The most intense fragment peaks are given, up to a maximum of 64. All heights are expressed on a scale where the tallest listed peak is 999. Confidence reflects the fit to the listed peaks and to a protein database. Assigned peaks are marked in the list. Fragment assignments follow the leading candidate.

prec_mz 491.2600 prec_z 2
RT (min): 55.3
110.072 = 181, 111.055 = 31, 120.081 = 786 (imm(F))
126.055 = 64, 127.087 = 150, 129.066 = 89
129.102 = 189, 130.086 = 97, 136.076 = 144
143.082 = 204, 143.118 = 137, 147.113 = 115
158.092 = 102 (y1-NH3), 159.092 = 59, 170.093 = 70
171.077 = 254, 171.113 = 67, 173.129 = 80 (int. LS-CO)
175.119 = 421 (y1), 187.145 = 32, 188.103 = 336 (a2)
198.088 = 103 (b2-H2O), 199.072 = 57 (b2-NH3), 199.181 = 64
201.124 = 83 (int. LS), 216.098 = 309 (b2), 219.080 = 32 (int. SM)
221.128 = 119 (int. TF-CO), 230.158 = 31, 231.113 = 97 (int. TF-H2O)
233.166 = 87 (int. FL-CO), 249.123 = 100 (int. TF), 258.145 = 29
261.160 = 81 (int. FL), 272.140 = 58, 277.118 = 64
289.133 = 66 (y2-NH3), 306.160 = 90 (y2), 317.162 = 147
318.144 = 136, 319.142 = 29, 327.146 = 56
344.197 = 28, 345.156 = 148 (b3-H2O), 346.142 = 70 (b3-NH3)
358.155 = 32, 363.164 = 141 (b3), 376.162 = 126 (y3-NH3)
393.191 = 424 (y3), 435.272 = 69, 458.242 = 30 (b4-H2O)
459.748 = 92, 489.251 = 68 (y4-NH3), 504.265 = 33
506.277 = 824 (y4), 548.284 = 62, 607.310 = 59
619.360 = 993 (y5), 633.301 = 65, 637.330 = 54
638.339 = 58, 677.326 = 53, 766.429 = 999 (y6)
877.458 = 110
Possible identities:
- NTFLLSMR (high, 90%)
Elemental formula: C43H72N12O12S
Calculated monoisotopic mass: 980.5113 Da
Precursor error: -6.0 ppm
Bonds covered: 6 of 7
Organism: Homo sapiens
Measured neutral mass: 980.505 Da
Order not fixed by the main ion series: N1-T2

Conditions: Sample species: Homo sapiens. The enzyme used for digestion was trypsin. Fragmentation type: HCD.